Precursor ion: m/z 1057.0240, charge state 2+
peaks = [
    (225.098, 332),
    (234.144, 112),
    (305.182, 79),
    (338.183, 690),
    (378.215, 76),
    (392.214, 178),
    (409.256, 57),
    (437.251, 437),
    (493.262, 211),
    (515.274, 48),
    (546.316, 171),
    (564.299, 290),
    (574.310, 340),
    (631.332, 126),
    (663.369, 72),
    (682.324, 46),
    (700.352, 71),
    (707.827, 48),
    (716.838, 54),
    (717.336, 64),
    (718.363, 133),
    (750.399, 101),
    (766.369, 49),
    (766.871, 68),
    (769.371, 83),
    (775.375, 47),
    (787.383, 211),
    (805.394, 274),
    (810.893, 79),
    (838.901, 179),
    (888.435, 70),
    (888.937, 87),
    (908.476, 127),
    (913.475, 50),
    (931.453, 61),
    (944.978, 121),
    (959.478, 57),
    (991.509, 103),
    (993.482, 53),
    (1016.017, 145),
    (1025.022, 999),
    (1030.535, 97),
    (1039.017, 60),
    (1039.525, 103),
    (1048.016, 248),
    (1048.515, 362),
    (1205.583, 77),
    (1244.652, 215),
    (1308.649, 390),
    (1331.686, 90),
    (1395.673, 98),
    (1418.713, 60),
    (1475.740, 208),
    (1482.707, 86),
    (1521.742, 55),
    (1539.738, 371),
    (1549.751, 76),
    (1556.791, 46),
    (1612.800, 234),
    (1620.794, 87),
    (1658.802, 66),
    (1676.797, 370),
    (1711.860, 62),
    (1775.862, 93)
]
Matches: {"SHLVHGSSPGVM[+15.9949]GTSVATSASK": 0.99}
Mods: oxidation on M12
Chemical formula: C87H145N27O32S
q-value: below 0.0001
Protein match: Nuclear pore complex protein Nup214 (NUP214, P35658)
Position in protein: 1038-1059
Organism: Homo sapiens
Observed mass: 2112.033 Da
Fragment assignments: 225.098 = b2, 234.144 = y2, 305.182 = y3, 338.183 = b3, 392.214 = y4, 409.256 = a4, 437.251 = b4, 493.262 = y5, 546.316 = a5, 564.299 = y6, 574.310 = b5, 631.332 = b6, 663.369 = y7, 682.324 = b14++, 700.352 = b7-H2O, 716.838 = b15-H2O++, 717.336 = b15-H2O++ 13C, 718.363 = b7, 750.399 = y8, 766.369 = b16-H2O++, 766.871 = b16-H2O++ 13C, 775.375 = b16++, 787.383 = b8-H2O, 805.394 = b8, 810.893 = b17++, 838.901 = y18++, 888.435 = y19++, 888.937 = y19++ 13C, 908.476 = y10, 931.453 = b20-H2O++, 944.978 = y20++, 959.478 = b10, 991.509 = y11-CH4SO, 1025.022 = parent-CH4SO++, 1048.016 = parent-H2O++, 1048.515 = parent-NH3++, 1205.583 = b12, 1244.652 = y14-CH4SO, 1308.649 = y14, 1331.686 = y15-CH4SO, 1395.673 = y15, 1418.713 = y16-CH4SO, 1475.740 = y17-CH4SO, 1482.707 = y16, 1521.742 = a16, 1539.738 = y17, 1549.751 = b16, 1556.791 = b17-CH4SO, 1612.800 = y18-CH4SO, 1620.794 = b17, 1676.797 = y18, 1711.860 = y19-CH4SO, 1775.862 = y19

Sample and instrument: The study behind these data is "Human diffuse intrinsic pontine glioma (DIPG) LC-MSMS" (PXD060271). Source organism: Homo sapiens. Whole cell lysates pulled down with anti-Flag affinity gel; eluates run on SDS-PAGE, Coomassie-stained, all bands excised and in-gel digested; LC-MS/MS on Q Exactive HF; proteins searched against human UniProt at 1% FDR. Enzyme: trypsin. Fragmentation: HCD; instrument: Q Exactive HF.